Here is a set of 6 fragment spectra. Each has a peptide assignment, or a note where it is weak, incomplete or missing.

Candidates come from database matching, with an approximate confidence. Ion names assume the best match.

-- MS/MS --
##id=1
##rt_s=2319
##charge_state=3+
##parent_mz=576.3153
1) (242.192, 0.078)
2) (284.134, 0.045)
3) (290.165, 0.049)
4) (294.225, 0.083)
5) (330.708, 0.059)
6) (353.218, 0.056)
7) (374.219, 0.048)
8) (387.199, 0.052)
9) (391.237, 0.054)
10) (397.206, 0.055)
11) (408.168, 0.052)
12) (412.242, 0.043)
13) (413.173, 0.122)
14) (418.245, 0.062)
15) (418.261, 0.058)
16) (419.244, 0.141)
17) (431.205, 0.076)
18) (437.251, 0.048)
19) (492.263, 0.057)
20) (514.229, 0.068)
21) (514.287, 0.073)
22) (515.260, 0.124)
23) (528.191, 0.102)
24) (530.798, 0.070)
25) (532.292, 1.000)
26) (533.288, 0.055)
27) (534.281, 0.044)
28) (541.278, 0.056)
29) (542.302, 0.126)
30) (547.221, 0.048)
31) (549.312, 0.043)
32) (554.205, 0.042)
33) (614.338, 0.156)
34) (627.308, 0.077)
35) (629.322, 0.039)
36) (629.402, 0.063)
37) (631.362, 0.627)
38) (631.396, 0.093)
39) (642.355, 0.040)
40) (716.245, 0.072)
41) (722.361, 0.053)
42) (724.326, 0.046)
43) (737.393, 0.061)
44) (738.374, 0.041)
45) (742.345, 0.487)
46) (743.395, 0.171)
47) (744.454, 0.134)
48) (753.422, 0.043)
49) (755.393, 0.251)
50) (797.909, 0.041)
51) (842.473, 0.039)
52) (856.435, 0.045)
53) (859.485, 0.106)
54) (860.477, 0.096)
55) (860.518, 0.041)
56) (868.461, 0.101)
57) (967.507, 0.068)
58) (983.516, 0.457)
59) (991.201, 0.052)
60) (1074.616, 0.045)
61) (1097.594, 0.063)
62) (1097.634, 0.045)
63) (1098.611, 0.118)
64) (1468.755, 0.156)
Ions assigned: 532.292 y5+, 631.362 y6+, 983.516 b9+, 755.393 b7+, 743.395 y14++, 614.338 y6-NH3+, 1468.755 y14-NH3+, 744.454 y7+, 515.260 y5-NH3+, 413.173 int PDAE, 859.485 y8+, 242.192 b2+, 627.308 int PDAETL, 514.287 y5-H2O+, 418.245 y4+, 737.393 b7-H2O+, 492.263 b9++, 437.251 b4-NH3+, 738.374 b7-NH3+
Proposed sequence: LKPDAETLDIVNTAAR, 90%
Bond coverage: 7 of 15; Protein match: (thale cress) hypothetical protein (At3g17020, A0A384KJY5); Location: 80-95; Protein's organism: Arabidopsis thaliana; Cleavage: one end was not made by the enzyme

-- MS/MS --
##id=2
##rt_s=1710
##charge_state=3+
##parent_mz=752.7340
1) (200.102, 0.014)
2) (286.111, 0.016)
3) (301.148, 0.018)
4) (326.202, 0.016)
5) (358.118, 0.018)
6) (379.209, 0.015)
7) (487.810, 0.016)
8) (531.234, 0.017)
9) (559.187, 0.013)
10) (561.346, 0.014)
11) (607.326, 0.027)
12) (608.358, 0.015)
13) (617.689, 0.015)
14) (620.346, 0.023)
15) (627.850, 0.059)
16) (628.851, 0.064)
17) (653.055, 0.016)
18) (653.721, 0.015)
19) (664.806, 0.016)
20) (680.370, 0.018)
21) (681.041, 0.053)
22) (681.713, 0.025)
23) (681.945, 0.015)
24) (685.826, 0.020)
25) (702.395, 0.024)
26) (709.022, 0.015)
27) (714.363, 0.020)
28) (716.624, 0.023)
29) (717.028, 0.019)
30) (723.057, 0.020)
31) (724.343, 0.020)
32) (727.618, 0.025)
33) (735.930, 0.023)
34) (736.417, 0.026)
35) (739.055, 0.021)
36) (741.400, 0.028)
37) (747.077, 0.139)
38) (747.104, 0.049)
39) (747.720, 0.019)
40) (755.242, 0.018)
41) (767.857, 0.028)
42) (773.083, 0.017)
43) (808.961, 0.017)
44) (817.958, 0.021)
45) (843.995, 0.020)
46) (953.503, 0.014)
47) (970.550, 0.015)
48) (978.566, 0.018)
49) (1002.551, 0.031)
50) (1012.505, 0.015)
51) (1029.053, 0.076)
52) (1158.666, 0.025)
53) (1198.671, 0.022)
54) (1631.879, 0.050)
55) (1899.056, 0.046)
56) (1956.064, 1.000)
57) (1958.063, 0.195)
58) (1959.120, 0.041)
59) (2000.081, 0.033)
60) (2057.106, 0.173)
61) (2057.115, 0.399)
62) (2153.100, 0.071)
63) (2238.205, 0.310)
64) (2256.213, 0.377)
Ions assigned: -
Proposed sequence: unassigned

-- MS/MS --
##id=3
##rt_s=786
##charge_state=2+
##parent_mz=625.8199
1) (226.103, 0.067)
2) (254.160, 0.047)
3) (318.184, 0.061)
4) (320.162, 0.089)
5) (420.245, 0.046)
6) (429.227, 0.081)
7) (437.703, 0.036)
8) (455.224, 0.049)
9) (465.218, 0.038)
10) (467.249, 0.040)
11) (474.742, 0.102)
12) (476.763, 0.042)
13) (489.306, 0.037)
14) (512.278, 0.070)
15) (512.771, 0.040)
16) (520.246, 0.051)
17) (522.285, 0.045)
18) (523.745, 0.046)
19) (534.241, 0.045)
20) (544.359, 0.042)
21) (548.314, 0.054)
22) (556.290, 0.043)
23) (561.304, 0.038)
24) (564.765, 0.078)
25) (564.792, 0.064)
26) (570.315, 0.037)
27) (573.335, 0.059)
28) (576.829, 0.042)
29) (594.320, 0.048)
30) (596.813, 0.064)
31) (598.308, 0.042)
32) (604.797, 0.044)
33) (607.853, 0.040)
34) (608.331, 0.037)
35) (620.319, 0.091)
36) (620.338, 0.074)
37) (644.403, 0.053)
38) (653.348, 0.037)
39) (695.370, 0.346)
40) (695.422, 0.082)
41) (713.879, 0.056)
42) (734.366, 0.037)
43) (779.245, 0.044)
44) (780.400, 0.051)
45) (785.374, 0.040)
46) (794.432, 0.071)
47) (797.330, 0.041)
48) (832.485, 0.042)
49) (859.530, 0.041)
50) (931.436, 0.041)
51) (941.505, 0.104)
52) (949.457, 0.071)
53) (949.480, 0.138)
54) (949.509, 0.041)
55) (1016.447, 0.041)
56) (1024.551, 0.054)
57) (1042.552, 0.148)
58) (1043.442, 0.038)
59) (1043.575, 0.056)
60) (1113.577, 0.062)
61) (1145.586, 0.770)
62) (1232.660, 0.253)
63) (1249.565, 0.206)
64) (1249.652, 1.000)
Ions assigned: 695.370 y6+, 1042.552 y9+, 941.505 y8+, 474.742 b8++, 794.432 y7+, 1113.577 y10+, 1024.551 y9-H2O+, 556.290 b5+, 598.308 y5+, 512.771 y9-H2O++, 653.348 b6+
Proposed sequence: HATFVPH(cam)TAGR, 70%; alternatively another sequence or form, 30%

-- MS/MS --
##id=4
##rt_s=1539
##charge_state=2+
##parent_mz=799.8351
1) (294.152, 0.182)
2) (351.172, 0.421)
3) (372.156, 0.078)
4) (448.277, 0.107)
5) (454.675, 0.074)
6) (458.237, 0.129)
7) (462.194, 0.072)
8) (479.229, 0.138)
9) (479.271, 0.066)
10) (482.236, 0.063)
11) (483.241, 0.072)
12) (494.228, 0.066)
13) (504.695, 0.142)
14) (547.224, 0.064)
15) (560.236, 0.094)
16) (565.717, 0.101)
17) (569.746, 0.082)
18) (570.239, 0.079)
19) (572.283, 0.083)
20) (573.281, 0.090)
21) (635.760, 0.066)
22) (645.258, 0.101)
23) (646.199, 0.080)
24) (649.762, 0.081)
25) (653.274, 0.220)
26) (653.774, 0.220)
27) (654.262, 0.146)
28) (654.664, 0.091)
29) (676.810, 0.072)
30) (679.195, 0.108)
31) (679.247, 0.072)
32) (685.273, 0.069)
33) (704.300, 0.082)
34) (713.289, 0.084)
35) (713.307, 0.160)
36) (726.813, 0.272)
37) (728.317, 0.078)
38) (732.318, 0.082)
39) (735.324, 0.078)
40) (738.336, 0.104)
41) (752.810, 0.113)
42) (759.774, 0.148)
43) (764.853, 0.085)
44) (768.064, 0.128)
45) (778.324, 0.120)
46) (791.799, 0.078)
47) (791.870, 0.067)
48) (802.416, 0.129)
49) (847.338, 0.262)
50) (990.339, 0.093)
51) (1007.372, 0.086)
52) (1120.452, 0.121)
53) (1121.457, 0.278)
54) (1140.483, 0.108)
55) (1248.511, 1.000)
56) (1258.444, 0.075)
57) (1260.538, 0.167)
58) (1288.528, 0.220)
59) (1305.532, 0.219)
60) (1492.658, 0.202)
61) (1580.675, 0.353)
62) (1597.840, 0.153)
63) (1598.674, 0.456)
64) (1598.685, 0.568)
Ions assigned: 1248.511 b10+, 1598.674 precursor+, 351.172 y3+, 726.813 b12++, 847.338 b7+, 653.774 b11++ M+1, 653.274 b11++, 1288.528 b11-NH3+, 1305.532 b11+, 294.152 y2+, 479.229 y4+, 458.237 b4+, 1120.452 b9+, 990.339 b8-NH3+, 1007.372 b8+, 572.283 b5+, 732.318 b6+, 735.324 y6-NH3+
Proposed sequence: KEAENC(cam)DC(cam)LQGFQ, 90%
Bond coverage: 9 of 12; Cleavage: one end was not made by the enzyme

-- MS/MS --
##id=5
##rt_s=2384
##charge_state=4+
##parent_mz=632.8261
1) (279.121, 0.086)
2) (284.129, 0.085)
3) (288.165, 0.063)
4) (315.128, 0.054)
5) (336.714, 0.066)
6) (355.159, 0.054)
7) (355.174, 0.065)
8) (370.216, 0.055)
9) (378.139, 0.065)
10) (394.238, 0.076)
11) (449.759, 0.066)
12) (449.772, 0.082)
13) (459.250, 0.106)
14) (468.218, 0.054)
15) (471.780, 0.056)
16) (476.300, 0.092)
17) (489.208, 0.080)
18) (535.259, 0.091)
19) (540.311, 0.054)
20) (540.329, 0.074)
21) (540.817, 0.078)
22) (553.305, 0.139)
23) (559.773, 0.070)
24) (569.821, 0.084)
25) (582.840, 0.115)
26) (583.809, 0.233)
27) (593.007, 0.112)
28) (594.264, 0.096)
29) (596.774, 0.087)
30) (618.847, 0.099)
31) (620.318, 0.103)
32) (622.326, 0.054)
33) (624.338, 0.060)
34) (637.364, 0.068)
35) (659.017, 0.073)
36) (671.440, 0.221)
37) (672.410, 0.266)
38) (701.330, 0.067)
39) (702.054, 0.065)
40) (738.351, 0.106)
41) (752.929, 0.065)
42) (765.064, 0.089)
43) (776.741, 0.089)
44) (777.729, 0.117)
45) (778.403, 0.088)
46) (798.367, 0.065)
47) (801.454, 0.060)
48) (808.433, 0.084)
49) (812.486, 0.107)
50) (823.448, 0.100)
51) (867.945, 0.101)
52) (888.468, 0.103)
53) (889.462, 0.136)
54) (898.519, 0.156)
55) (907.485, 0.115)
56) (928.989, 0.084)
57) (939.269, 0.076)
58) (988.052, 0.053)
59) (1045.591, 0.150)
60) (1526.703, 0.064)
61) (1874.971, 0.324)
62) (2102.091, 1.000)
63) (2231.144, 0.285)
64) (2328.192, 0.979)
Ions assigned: 2102.091 y19+, 2328.192 y21+, 1874.971 y16+, 2231.144 y20+, 671.440 y6+, 553.305 int PEGAVV, 776.741 y21+++, 284.129 int PEG, 808.433 y14++, 928.989 y16-H2O++, 637.364 y11++, 471.780 y9++, 540.311 y10++
Proposed sequence: SIPEGAVVC(cam)NVEH(cam)HVGDRGVLAR, 30%; alternatively another sequence or form, 70%

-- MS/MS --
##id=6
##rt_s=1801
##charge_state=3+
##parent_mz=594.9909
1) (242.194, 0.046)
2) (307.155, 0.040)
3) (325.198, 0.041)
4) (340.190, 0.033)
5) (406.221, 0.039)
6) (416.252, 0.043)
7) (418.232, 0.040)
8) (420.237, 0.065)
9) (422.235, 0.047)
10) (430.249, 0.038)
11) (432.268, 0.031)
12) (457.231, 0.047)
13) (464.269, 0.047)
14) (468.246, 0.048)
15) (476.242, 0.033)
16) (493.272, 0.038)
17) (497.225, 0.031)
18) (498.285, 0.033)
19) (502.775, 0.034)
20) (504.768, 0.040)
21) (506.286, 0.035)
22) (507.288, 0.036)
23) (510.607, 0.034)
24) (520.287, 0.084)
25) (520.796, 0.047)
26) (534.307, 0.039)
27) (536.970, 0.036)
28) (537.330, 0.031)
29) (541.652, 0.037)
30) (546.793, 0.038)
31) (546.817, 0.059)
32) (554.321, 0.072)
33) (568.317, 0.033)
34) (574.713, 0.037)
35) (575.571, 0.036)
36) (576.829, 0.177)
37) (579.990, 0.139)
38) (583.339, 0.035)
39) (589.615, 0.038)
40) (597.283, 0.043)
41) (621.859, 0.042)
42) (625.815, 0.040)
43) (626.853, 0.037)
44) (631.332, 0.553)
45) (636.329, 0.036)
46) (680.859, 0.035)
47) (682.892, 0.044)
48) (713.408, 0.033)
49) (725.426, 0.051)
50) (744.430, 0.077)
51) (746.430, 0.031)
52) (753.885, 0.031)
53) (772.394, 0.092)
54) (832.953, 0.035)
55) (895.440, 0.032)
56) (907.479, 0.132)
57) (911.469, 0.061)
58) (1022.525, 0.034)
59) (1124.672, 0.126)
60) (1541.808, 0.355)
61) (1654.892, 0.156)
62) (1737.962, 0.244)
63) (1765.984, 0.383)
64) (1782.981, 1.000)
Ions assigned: 1782.981 precursor+, 631.332 y5+, 1541.808 y12+, 576.829 b9++, 1654.892 y13+, 907.479 y7+, 520.287 b8++, 420.237 y3+, 430.249 b7-NH3++, 546.793 y8++, 680.859 y11-H2O++, 1022.525 b8-NH3+, 568.317 b9-NH3++
Proposed sequence: KIYQSAK(cam)YLPNIC(cam)K, 40%; alternatively another sequence or form, 60%

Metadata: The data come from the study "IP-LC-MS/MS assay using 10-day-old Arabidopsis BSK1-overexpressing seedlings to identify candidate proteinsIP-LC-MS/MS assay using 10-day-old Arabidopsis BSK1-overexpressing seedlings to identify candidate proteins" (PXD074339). The biological source of the sample is Arabidopsis thaliana. Conditions of this sample: material: seedlings; time: 10 days; extract: anti-GFP immunoprecipitation. The digesting enzyme was trypsin. Instrument = timsTOF Pro; fragmentation = CID.